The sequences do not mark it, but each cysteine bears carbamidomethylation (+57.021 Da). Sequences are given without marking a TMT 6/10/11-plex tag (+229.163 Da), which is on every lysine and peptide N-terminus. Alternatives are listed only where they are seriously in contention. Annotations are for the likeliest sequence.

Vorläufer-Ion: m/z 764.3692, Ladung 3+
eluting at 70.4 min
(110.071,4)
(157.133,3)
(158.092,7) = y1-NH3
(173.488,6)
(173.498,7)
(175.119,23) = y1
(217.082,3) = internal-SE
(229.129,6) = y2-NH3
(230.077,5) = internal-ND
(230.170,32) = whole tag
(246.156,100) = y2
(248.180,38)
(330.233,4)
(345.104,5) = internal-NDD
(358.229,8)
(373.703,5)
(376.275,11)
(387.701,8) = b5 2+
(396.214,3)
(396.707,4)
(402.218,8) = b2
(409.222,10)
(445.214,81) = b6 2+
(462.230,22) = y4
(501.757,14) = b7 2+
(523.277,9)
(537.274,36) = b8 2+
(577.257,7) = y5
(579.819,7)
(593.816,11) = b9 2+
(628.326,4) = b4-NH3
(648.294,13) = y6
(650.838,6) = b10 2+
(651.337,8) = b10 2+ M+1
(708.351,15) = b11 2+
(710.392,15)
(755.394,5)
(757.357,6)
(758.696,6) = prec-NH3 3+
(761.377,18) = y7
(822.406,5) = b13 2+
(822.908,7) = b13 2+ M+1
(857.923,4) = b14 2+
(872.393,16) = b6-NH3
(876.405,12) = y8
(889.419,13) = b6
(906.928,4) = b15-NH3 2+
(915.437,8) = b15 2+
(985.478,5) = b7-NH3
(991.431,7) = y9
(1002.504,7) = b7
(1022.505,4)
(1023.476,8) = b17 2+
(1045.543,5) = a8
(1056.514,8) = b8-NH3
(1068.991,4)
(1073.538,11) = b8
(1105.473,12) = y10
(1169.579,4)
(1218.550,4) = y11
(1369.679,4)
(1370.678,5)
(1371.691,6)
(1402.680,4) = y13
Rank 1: GDRSEDLAINDDLADTDAR (99%)
PTMs: only the fixed ones
Molecular formula: C89[13C]4H152N27[15N]O39
Error: -0.8 ppm
Cleavages seen: 14 of 18
Observed mass: 2290.086 Da
Residues whose order the peaks leave open: G1-D2, R3-E5, T16-D17

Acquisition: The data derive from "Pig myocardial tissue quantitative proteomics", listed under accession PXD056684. The sample material stems from Sus scrofa domesticus. Recorded for this sample: strain: Large White; material: myocardial tissue. Protein digestion was performed with trypsin. Measured on Orbitrap Fusion (HCD).